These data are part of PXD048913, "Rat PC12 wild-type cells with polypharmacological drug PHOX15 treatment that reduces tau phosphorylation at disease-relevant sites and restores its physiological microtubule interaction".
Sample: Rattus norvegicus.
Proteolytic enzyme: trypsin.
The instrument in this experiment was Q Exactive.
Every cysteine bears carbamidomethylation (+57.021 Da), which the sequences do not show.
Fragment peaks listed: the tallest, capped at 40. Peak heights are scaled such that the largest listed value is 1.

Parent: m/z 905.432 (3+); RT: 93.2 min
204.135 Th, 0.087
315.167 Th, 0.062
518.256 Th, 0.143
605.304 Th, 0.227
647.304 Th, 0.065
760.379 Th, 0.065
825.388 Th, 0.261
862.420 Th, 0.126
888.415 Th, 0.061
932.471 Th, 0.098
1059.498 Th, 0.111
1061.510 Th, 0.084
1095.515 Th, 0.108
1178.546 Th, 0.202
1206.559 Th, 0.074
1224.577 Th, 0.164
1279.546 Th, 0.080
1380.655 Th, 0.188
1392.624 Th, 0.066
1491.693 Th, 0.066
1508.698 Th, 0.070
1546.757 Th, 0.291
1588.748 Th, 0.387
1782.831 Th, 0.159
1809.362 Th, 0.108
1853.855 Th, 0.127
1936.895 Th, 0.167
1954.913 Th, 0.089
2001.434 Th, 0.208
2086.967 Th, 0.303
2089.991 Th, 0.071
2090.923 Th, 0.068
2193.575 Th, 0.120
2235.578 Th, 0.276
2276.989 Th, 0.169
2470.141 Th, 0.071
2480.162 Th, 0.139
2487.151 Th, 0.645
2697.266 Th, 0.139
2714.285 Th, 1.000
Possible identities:
1) LRGYDYGPHFQGVYEATLEGEQGK | near certain, 99%
PTMs: none | Molecular formula: C122H176N32O39 | Calculated monoisotopic mass: 2713.2772 Da | Intensity explained: 49% | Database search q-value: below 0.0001 | Observed mass: 2713.274 Da | Order not fixed by the main ion series: L1-D5, Y6-G7, P8-H9, G12-V13, G20-Q22, G23-K24
Assigned peaks: y2 = 204.135; y3-NH3 = 315.167; y5 = 518.256; b5 = 605.304; y6 = 647.304; y7 = 760.379; b7 = 825.388; y16-NH3^2 = 888.415; y9 = 932.471; b9 = 1059.498; y10 = 1061.510; b10 = 1206.559; y11 = 1224.577; y13 = 1380.655; y14-NH3 = 1491.693; y14 = 1508.698; b15 = 1782.831; b16 = 1853.855; b17-H2O = 1936.895; b17 = 1954.913; precursor = 2714.285